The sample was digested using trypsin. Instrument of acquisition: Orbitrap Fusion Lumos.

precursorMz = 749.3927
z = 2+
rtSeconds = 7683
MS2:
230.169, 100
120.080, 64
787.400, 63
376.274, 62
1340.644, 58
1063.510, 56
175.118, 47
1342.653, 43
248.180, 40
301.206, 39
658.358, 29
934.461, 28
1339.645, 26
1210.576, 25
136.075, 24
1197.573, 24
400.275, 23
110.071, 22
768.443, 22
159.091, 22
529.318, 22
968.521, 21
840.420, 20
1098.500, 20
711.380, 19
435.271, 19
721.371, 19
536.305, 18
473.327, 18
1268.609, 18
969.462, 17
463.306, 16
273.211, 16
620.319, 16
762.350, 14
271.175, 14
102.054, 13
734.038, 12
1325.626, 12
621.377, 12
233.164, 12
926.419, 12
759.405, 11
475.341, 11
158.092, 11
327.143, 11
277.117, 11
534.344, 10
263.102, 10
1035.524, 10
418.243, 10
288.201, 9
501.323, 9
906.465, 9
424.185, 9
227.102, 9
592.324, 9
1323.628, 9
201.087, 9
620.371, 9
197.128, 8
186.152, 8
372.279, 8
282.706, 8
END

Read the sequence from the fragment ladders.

The 2+ precursor at m/z 749.3927 corresponds to a neutral mass of 1496.771 Da.

From the C-terminus, the y series, with water plus one proton (19.018) as its origin:
y1 175.118: +156.100 = R
y2 288.201: +113.083 = L/I
y3 435.271: +147.070 = F
y5 711.380: +276.109 = possibly E + F (order not shown)
y6 840.420: +129.040 = E
y7 969.462: +129.042 = E
y8 1098.500: +129.038 = E
y9 1197.573: +99.073 = V
From the last y ion up to MH+: 300.21 = A with the terminal +229.16

b series, reading in from the N-terminus, initial value a proton (1.007):
b1 301.206: +300.199 = A with the terminal +229.16
b2 400.275: +99.069 = V
b3 529.318: +129.043 = E
b4 658.358: +129.040 = E
b5 787.400: +129.042 = E
b6 934.461: +147.061 = F
b7 1063.510: +129.049 = E
b8 1210.576: +147.066 = F
Remainder from the last b ion to MH+ minus water: 269.19 = possibly L/I + R (order not shown)

The matching peptide is [TMT6plex]-AVEEEFEFLR; 1496.771 Da is its calculated mass. Note that the steps do not separate L from I.

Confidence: firm, 99%
Peaks accounted for:
Imm-E	102.054
Imm-F	120.080
y1-NH3	158.092
y1	175.118
whole tag	230.169
y2-NH3	271.175
a1	273.211
internal-EF	277.117
y2	288.201
b1	301.206
a2	372.279
b2	400.275
y3-NH3	418.243
internal-FEF	424.185
y3	435.271
a3	501.323
b3	529.318
b4	658.358
y5	711.380
a5	759.405
b5	787.400
y6	840.420
b6	934.461
y7	969.462
b7	1063.510
y8	1098.500
y9	1197.573
b8	1210.576